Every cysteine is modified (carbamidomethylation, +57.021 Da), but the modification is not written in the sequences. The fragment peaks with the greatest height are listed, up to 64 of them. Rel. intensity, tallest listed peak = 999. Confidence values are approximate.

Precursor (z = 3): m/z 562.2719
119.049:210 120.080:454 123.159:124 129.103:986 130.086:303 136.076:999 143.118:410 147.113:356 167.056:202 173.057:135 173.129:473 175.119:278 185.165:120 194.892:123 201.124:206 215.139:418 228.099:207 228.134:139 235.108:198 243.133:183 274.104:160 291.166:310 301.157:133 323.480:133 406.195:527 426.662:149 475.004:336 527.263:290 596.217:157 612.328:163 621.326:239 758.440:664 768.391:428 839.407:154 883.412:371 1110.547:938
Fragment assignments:
- y1, 147.113
- y3, 291.166
- y4, 406.195
- y6, 621.326
- y7, 768.391
- y8, 883.412
- y10²⁺, 527.263
- y11, 1110.547
- y12²⁺, 612.328
- b2, 173.057
- b3, 274.104
- y1-H2O, 129.103
- y1-NH3, 130.086
- internal SL-CO, 173.129
- internal SL, 201.124
- internal LGG, 228.134
- internal FS, 235.108
- immonium F, 120.080
Putative peptide: DGTTSLGGLDFSKDGSK
Confidence in the match: 99%
Alternatives: none in contention
Molecular formula: C70H113N19O29
Monoisotopic mass: 1683.7952 Da
Precursor mass error: -0.8 ppm
Share of listed intensity explained: 57%
Measured neutral mass: 1683.794 Da
Order not shown by the fragments: D1-G2, T4-S5, G8-L9, S12-K13, G15-S16

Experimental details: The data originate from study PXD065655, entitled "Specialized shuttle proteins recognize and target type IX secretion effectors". Organism(s): Flavobacterium johnsoniae. Enzyme: trypsin. Data acquired on Q Exactive Plus. Peaks come from MaxQuant's processed lists, in which most multiply charged fragments are given as 1+.